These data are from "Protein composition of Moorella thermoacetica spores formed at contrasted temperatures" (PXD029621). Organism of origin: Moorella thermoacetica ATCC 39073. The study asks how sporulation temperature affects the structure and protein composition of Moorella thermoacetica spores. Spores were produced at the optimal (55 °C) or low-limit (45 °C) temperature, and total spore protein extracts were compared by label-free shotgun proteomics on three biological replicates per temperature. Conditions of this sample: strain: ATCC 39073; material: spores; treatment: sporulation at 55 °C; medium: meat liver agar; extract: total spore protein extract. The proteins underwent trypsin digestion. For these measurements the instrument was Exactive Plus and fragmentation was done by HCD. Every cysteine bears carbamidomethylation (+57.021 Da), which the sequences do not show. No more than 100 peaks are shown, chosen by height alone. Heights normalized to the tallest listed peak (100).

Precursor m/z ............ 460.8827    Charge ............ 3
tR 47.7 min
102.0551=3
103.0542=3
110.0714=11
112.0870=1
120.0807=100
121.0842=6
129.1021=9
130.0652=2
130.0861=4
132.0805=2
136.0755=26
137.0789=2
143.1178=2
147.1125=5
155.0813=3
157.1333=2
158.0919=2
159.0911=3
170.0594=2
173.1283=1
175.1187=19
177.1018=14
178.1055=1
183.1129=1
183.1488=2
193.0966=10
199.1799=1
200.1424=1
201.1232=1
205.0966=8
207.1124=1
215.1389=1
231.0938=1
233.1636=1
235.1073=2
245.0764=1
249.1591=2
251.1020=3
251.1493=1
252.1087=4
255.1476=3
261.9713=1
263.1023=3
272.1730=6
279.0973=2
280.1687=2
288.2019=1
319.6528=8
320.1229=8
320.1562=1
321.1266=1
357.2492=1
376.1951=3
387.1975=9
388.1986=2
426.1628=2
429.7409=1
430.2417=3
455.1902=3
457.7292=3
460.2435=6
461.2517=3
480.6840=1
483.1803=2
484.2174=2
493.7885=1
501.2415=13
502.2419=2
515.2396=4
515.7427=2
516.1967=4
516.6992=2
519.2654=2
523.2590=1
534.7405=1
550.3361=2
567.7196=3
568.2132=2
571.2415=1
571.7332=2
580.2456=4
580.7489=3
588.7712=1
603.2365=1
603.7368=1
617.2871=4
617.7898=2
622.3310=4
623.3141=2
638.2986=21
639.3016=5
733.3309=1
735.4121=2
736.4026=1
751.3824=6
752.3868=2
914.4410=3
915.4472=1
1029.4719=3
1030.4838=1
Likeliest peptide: FGFDYIHNPDR (near certain, 99%)
PTMs: none
Elemental formula: C64H85N17O18
Calculated monoisotopic mass: 1379.6258 Da
Intensity explained: 69%
Cleavages seen: 9 of 10
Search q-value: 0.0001
Fragment ions: imm. H (110.0714) | imm. R-NH3 (112.0870) | imm. F (120.0807) | imm. F isotope (121.0842) | imm. Y (136.0755) | imm. Y isotope (137.0789) | y1-NH3 (158.0919) | y1 (175.1187) | a2 (177.1018) | a2 isotope (178.1055) | b2 (205.0966) | int FD-CO (235.1073) | int DY-CO (251.1020) | int IH (251.1493) | int HN (252.1087) | int FD (263.1023) | int DY (279.0973) | y5 2+ (319.6528) | int GFD (320.1229) | y5 2+ isotope (320.1562) | int GFD isotope (321.1266) | y6 2+ (376.1951) | y3 (387.1975) | y3 isotope (388.1986) | int FDY (426.1628) | y7 2+ (457.7292) | y4-NH3 (484.2174) | y4 (501.2415) | y4 isotope (502.2419) | y8 2+ (515.2396) | y8 2+ isotope (515.7427) | y9 2+ (588.7712) | y10 2+ (617.2871) | y10 2+ isotope (617.7898) | y5 (638.2986) | y5 isotope (639.3016) | y6 (751.3824) | y6 isotope (752.3868) | y7 (914.4410) | y7 isotope (915.4472) | y8 (1029.4719) | y8 isotope (1030.4838)